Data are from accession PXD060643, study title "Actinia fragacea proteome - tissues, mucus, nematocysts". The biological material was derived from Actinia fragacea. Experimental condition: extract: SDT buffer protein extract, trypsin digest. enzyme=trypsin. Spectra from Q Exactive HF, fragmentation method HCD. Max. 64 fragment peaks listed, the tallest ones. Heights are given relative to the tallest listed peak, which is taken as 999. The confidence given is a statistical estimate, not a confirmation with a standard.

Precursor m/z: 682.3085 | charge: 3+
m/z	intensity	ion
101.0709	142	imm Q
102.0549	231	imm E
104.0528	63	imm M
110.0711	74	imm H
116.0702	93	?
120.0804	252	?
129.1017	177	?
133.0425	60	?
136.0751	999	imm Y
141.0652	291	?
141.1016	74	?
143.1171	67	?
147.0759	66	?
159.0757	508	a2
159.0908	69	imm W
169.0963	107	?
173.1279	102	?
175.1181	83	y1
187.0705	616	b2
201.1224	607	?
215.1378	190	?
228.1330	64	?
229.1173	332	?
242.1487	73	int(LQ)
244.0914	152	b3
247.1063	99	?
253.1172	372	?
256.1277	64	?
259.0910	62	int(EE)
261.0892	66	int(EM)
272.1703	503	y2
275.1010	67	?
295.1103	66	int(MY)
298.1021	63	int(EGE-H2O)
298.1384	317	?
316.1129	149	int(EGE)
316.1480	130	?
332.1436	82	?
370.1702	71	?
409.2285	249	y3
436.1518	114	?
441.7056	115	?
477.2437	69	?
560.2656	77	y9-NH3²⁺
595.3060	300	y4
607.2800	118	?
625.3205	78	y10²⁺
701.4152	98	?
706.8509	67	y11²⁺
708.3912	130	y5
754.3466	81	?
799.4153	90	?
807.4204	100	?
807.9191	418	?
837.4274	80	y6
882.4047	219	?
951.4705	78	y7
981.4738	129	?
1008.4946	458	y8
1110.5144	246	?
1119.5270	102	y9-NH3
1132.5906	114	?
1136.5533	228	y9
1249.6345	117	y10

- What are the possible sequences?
  GEGEEMYLQGNEIWHPR [0.99]